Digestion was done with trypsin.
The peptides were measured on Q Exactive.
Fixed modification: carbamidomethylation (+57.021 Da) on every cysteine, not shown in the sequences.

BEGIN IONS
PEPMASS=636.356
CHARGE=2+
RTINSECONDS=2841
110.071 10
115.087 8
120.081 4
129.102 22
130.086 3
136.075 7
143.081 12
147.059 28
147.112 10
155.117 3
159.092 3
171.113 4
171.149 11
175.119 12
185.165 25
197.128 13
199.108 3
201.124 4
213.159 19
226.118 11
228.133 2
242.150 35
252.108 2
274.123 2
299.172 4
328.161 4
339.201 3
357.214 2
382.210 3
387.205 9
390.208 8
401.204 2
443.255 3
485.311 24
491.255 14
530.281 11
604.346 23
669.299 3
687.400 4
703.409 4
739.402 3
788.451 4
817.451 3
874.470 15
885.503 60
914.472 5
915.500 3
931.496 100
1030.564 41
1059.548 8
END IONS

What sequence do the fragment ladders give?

The neutral mass is 1270.697 Da for the 2+ precursor at m/z 636.356.

y series, C-terminal residue first, counted from water plus a proton (19.018):
y1 175.119: +156.101 = R
y3 390.208: +215.089 = a gap that fits N + T, or Q + S (order open)
y4 491.255: +101.047 = T
y5 604.346: +113.091 = L/I
y6 703.409: +99.063 = V
y7 817.451: +114.042 = N
y8 874.470: +57.019 = G
y9 931.496: +57.026 = G
y10 1030.564: +99.068 = V
From: last y ion; to: whole peptide (MH+); difference: 241.14 = a gap that fits L/I + Q (order open)

The b-ion series, read from the N-terminus, with a start of 1.007 (one proton):
b2 143.081: +142.074 = tentatively A + A
b3 242.150: +99.069 = V

What the steps support is <142.074>VVGGNVLT<215.089>R; they leave the rest open. Any L could be I.

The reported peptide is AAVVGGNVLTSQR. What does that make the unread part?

Gap 142.074 -> AA (142.074)
Gap 215.089 -> SQ (215.091)
Its calculated mass is 1270.699 Da, and the precursor gives 1270.697.

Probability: 0.99
Peak assignments: 931.496: y9, 1030.564: y10, 242.150: b3, 185.165: int. VL-CO, 604.346: y5, 213.159: int. VL, 874.470: y8, 491.255: y4, 175.119: y1, 143.081: b2, 115.087: a2, 390.208: y3, 914.472: y9-NH3, 328.161: int. VGGN, 703.409: y6, 171.113: int. AV, 817.451: y7